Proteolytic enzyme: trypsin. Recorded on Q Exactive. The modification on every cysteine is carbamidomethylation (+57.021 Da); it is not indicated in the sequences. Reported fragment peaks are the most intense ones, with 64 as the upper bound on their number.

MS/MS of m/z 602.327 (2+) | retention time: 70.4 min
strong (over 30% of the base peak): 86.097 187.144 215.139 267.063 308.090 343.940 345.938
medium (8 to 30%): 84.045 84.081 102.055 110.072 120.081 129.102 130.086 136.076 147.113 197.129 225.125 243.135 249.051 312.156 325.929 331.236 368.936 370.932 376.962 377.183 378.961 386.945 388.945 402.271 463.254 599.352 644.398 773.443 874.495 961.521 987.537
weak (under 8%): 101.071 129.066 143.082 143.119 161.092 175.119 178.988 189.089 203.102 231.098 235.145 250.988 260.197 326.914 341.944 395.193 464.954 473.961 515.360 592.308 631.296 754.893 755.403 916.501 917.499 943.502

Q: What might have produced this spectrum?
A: ELSTEELAALK
Estimated probability: 0.99

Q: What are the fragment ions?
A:
215.14	a2
86.10	L/I immonium
961.52	y9
129.10	y1-18
773.44	y7
147.11	y1
644.40	y6
243.14	b2
84.08	K-17 immonium
102.06	a1
874.50	y8
84.05	E-18 immonium
130.09	y1-17
331.24	y3
402.27	y4
312.16	b3-18
225.13	b2-18
260.20	y2
943.50	y9-18
515.36	y5

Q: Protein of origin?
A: Secreted protein (8043579, B7QMQ9, Ixodes scapularis), residues 80 to 90.